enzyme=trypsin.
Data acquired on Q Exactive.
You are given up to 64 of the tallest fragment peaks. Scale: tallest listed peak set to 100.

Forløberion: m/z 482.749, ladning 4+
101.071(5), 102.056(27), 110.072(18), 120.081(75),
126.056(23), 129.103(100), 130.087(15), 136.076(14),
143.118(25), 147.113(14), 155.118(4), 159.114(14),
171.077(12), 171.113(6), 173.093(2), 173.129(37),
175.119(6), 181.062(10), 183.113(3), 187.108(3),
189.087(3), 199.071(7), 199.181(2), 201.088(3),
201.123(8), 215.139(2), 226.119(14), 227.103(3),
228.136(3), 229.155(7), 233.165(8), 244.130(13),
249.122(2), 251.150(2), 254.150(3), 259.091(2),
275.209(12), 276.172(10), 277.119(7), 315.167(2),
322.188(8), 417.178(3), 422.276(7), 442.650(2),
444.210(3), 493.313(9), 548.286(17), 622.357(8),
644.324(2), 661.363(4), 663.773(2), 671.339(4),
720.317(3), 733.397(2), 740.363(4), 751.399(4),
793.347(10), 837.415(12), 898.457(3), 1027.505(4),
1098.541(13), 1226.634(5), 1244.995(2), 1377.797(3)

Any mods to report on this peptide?
The answer is no.

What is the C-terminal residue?
Lysine, written K.

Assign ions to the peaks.
147.113 -> y1+, 275.209 -> y2+, 422.276 -> y3+, 493.313 -> y4+, 622.357 -> y5+, 751.399 -> y6+, 898.457 -> y7+, 1027.505 -> y8+, 1098.541 -> y9+, 1226.634 -> y10+, 671.339 -> y11++, 129.103 -> y1-H2O+, 130.087 -> y1-NH3+, 733.397 -> y6-H2O+, 199.071 -> b2-H2O+, 102.056 -> a1+, 189.087 -> a2+, 315.167 -> int. DKA, 444.210 -> int. DKAE, 120.081 -> imm(F)

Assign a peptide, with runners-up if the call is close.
{"ESGLTVDKAEFEEAFKK": "secure"}

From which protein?
Alanine--tRNA ligase (alaS, A0AA87NP49, Treponema medium), residues 419 to 435.

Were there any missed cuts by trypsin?
The enzyme failed to cut after K8 and K16, giving a count of 2.